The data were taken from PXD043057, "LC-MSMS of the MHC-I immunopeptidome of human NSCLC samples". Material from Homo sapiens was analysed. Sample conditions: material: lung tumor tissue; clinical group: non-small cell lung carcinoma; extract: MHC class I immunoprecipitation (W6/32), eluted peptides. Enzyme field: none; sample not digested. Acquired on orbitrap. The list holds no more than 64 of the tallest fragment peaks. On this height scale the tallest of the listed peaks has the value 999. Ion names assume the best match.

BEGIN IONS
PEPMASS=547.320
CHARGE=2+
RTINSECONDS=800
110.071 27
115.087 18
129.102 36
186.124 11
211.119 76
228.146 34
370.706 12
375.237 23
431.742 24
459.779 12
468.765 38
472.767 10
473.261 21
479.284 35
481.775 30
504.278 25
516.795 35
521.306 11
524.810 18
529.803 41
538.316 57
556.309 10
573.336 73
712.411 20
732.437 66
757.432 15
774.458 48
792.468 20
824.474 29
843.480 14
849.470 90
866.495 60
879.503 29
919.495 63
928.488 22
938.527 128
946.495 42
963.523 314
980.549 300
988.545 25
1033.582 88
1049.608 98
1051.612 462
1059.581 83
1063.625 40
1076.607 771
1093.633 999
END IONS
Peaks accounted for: 573.336 is y5, 866.495 is y7 +HR, 228.146 is b2 +AR, 521.306 is b4 +HR, 774.458 is b6 +PR, 481.775 is b8++ +ST, 556.309 is y5-NH3, 712.411 is y6-NH3, 849.470 is y7-NH3, 211.119 is b2-NH3, 504.278 is b4-NH3, 757.432 is b6-NH3, 843.480 is b7-H2O, 472.767 is b8-H2O++, 473.261 is b8-NH3++, 538.316 is prec-H2O++, 1093.633 is prec, 110.071 is immonium H
Best hit: ARHRPRSTL
Estimated probability: 90%
Alternatives: n/a
Elemental formula: C45H80N20O12; Monoisotopic mass: 1092.6265 Da; Intensity explained: 36%; Cleavages seen: 4 of 8; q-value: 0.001; Protein: FGFR1 oncogene partner 2 (FGFR1OP2, Q9NVK5); Location: 57-65; Taxon: Homo sapiens; Stretches of unproven order: A1-R2, H3-R4, P5-R6, S7-T8